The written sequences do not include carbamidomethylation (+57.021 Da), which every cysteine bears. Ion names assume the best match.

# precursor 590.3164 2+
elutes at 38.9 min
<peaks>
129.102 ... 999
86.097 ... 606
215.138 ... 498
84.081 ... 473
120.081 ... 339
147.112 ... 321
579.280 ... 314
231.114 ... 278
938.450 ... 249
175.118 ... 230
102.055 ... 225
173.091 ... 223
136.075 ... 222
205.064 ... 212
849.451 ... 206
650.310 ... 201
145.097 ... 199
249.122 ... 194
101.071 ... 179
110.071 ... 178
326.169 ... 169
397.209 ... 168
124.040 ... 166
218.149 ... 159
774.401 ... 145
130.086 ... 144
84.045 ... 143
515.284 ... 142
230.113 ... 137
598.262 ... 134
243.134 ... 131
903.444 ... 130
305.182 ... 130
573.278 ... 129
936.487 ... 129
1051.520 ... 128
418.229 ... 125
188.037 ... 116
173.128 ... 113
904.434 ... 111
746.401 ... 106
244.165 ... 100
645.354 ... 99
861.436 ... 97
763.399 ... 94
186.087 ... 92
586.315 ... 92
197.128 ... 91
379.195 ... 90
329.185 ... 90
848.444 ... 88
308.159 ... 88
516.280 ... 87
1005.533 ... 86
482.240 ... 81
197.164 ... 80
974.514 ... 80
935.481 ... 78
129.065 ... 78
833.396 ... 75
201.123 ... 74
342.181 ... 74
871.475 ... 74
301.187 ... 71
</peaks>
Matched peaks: 129.10 [y1-H2O+], 86.10 [immonium L/I], 84.08 [immonium K-NH3], 120.08 [immonium F], 147.11 [y1+], 938.45 [y8+], 102.06 [immonium E], 130.09 [y1-NH3+], 84.05 [immonium E-H2O], 305.18 [y3+], 1051.52 [y9+], 746.40 [b6+], 308.16 [b5-H2O++]
Putative peptide: KIDEFLETGK (prob. 99%)
Molecular formula: C53H86N12O18 | Calculated monoisotopic mass: 1178.6183 Da | Explained intensity: 35% | Cleavages seen: 5 of 9 | Residues the ladder does not order: D3-L6, T8-G9

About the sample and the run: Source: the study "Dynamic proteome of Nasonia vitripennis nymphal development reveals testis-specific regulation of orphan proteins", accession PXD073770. The sample material stems from Nasonia vitripennis. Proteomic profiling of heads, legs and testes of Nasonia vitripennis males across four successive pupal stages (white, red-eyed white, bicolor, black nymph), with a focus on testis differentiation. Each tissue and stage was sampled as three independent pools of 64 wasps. Cleaved with trypsin. Spectrometer: Q Exactive HF.